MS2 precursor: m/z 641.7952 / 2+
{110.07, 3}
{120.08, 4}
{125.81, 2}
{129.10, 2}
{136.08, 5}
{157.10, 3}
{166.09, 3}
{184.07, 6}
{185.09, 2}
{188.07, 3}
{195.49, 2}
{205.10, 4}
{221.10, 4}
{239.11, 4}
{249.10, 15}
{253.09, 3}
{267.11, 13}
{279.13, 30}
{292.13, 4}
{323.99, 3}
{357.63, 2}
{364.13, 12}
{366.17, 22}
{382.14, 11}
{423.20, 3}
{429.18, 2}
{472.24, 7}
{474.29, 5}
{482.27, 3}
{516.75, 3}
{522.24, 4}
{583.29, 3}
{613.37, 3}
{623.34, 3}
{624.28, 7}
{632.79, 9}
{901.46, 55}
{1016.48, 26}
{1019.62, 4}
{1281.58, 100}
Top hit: EHDPIRDQSW
Match confidence: 0.90
Could also be: none
Elemental formula: C55H79N17O19
Explained intensity: 40%
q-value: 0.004
Organism: Homo sapiens
Neutral mass: 1281.576 Da
Fragment matches:
ion	m/z
y1	205.10
y2	292.13
y7	901.46
y8	1016.48
b2	267.11
b3	382.14
b2-H2O	249.10
b3-H2O	364.13
b7-H2O^2+	423.20
a2	239.11
precursor-H2O^2+	632.79
H immonium	110.07

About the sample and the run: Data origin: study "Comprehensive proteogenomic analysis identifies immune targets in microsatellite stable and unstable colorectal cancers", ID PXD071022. Taxonomy: Homo sapiens. Sample conditions: material: primary tumor tissue (colon); clinical group: colorectal adenocarcinoma; extract: HLA class I peptides (W6/32 immunoprecipitation). Undigested sample; no protease applied. Data acquired on Orbitrap Ascend.